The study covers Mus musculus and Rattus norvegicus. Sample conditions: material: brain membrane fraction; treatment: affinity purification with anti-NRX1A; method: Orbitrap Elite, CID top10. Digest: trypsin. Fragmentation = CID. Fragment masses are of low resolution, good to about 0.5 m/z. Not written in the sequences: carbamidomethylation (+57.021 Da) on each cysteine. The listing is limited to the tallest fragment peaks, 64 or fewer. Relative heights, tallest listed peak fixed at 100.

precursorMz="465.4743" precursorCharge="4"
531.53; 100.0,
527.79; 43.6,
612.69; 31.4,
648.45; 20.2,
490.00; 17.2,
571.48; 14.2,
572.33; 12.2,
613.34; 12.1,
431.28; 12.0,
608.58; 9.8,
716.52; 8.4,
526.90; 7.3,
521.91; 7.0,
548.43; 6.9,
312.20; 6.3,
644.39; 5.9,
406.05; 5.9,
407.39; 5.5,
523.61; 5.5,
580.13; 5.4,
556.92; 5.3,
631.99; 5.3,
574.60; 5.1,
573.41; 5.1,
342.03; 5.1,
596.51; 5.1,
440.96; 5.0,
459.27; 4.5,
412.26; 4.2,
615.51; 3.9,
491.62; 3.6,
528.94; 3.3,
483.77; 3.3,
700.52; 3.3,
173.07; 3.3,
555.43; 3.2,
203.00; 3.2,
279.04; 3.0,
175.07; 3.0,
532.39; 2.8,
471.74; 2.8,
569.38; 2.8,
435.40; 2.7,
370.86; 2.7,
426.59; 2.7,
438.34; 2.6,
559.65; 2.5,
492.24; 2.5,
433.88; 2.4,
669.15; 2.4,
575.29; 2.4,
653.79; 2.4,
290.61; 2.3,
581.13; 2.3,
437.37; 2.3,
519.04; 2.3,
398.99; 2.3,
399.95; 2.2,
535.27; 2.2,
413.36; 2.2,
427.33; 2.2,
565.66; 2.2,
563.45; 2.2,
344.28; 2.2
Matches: {"M[Oxidation]MLDHCLELQLFHR": "55%", "MM[Oxidation]LDHCLELQLFHR": "40%"}
The doubt is over which residue is modified.
Matched peaks for the first candidate: 527.79 y12³⁺, 490.00 y11³⁺, 571.48 b9-H2O²⁺ or y13³⁺, 608.58 y9²⁺, 312.20 y2, 279.04 b2, 175.07 y1